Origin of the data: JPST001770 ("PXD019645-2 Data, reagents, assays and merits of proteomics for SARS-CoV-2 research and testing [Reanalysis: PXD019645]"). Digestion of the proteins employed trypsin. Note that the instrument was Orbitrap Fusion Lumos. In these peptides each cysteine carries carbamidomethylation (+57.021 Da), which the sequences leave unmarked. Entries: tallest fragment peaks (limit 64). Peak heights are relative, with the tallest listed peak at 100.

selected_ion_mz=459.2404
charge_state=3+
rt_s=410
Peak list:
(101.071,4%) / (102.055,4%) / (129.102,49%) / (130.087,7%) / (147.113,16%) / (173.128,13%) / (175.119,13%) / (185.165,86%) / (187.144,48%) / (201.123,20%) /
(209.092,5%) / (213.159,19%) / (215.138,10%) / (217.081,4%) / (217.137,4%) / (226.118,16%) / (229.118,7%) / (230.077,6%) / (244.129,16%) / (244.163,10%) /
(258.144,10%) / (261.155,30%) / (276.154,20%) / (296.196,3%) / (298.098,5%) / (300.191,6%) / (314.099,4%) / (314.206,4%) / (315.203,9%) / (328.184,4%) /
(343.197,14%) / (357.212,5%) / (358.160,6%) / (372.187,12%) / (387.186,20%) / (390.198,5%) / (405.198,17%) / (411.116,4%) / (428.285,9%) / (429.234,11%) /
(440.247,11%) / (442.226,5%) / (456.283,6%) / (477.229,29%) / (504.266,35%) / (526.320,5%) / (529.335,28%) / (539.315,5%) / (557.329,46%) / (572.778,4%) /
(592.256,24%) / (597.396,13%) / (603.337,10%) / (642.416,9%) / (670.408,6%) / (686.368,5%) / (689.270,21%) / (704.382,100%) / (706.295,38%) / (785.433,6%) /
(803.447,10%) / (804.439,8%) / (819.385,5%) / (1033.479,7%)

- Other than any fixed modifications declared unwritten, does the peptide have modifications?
  No modification to report.

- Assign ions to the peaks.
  {"immonium E": 102.055, "y1-H2O": 129.102, "y1-NH3": 130.087, "y1": 147.113, "a2": 187.144, "b2": 215.138, "y2-NH3": 244.129, "y2": 261.155, "internal DVL": 328.184, "internal KDV": 343.197, "internal LKD": 357.212, "y3-H2O": 372.187, "y3": 390.198, "b4-H2O": 440.247, "internal DVLN": 442.226, "internal LKDV": 456.283, "y4": 477.229, "a5": 529.335, "b5-H2O": 539.315, "b5": 557.329, "y10-NH3^2+": 572.778, "y5": 592.256, "a6": 642.416, "b6": 670.408, "y6-NH3": 689.270, "y6": 706.295, "y7": 819.385, "y9": 1033.479}

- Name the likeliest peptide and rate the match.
    TLKDVLNDSENK 99%

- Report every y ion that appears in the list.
  y1, y2, y3, y4, y5, y6, y7 and y9.

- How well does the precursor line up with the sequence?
  m/z (calc) = 459.2403; error = +0.2 ppm.

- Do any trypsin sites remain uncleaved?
  1, namely after K3.

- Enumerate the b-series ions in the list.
  b2, b5 and b6.